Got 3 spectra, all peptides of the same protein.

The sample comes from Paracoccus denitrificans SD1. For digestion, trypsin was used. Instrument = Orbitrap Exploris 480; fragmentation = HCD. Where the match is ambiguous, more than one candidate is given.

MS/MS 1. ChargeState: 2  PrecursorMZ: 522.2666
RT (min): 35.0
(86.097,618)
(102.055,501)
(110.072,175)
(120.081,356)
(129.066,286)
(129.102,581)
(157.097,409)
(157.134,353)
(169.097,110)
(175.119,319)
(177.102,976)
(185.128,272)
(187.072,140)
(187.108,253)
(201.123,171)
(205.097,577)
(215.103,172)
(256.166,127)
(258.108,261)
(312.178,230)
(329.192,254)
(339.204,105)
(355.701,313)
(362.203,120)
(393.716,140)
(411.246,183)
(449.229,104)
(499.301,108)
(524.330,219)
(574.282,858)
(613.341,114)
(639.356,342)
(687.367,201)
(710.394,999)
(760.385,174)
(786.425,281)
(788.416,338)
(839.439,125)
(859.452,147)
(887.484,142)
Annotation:
175.119,y1+ +R
312.178,y2+ +H
411.246,y3+ +V
524.330,y4+ +L
639.356,y5+ +D
786.425,y6+ +F
393.716,y6++
129.066,b2+ +AG
258.108,b3+ +E
449.229,y7-H2O++
86.097,immonium L/I
102.055,immonium E
110.072,immonium H
120.081,immonium F
Top hit: AGEFDLVHR - very high

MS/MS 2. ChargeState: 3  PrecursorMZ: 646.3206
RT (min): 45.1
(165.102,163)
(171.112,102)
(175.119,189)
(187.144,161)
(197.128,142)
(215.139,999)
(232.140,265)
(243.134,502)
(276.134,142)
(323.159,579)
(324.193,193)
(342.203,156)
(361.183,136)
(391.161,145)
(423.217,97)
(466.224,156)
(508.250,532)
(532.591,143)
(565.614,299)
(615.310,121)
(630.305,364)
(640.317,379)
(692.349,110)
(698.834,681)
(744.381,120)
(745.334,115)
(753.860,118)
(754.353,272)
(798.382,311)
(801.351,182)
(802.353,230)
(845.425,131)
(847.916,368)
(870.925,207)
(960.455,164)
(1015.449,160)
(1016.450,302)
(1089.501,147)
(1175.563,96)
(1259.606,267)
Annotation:
175.119,y1+ +R
232.140,y2+ +G
361.183,y3+ +E
508.250,y4+ +F
323.159,y5++ +H
744.381,y6+ +V
845.425,y7+ +T
423.217,y7++
960.455,y8+ +D
1089.501,y9+ +E
1259.606,y11+ +GL
630.305,y11++
698.834,y12++ +H
798.382,y14++ +AQ
532.591,y14+++
847.916,y15++ +V
565.614,y15+++
243.134,b2+ +EI
342.203,b3+ +V
753.860,y13-H2O++
754.353,y13-NH3++
324.193,b3-H2O+
1175.563,b11-H2O+
215.139,a2+
640.317,parent-H2O+++
171.112,internal-VA
Top hit: EIVAQHGLEDTVHFEGR - very high

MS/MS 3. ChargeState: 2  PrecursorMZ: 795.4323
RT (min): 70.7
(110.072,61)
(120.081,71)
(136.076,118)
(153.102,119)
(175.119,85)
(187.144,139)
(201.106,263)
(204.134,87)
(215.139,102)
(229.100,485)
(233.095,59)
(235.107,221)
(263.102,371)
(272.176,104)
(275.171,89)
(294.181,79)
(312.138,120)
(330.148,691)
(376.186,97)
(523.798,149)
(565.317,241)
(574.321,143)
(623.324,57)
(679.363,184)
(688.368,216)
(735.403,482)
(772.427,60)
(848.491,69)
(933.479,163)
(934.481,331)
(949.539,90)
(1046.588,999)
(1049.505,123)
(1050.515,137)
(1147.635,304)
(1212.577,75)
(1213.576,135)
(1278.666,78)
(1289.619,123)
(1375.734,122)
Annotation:
204.134,y2+ +GK
275.171,y3+ +A
735.403,y7+
848.491,y8+ +L
949.539,y9+ +T
1046.588,y10+ +P
523.798,y10++
1147.635,y11+ +T
574.321,y11++
1278.666,y12+ +M
1375.734,y13+ +P
688.368,y13++
215.139,b2+ +IT
565.317,y11-H2O++
679.363,y13-H2O++
294.181,b3-H2O+
623.324,b6-H2O+
187.144,a2+
201.106,internal-PM-CO
229.100,internal-PM
233.095,internal-MT
312.138,internal-TPM-H2O
330.148,internal-TPM
136.076,immonium Y
Top hit: ITPMTPTLPSYIAGK - very high

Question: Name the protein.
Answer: Glycosyl transferase, group 1 (Pden_3655, A1B878).

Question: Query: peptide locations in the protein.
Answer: AGEFDLVHR (127-135), ITPMTPTLPSYIAGK (136-150), EIVAQHGLEDTVHFEGR (297-313).

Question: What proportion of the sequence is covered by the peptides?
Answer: Coverage = 41/442 residues = 9%.